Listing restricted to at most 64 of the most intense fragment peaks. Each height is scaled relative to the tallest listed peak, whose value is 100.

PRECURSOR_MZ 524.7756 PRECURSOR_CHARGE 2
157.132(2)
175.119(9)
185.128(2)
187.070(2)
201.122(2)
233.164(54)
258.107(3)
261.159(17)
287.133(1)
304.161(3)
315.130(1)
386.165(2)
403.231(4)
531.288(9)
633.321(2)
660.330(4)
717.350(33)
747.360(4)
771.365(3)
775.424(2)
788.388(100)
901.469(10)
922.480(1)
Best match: FLAGEQVER
Probability: 99%
Alternative assignments: none in contention
Modified residues: none
Share of listed intensity explained: 96%
Bonds covered: 8 of 8
From protein: DNA-directed RNA polymerase subunit beta' (rpoC, Q6MJ10)
Residues: 1254-1262
Measured neutral mass: 1047.537 Da
Residues whose order the peaks leave open: none
Fragment assignments:
157.132  int(LA-CO)
175.119  y1
185.128  int(LA)
187.070  int(GE)
233.164  a2
258.107  int(EQ)
261.159  b2
287.133  y2-NH3
304.161  y2
315.130  int(GEQ)
386.165  int(AGEQ)
403.231  y3
531.288  y4
660.330  y5
717.350  y6
771.365  y7-NH3
788.388  y7
901.469  y8

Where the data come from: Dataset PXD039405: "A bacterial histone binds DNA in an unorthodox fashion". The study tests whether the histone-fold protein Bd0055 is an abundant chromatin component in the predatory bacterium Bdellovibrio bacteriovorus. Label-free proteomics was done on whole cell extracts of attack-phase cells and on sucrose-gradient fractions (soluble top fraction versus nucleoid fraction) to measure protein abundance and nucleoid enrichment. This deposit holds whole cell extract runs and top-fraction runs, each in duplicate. Sample conditions: organism: Bdellovibrio bacteriovorus; material: cells; extract: whole cell extract; method: Q Exactive, HCD, 120 min gradient. Protein digestion was performed with trypsin. The peptide ions were fragmented by HCD.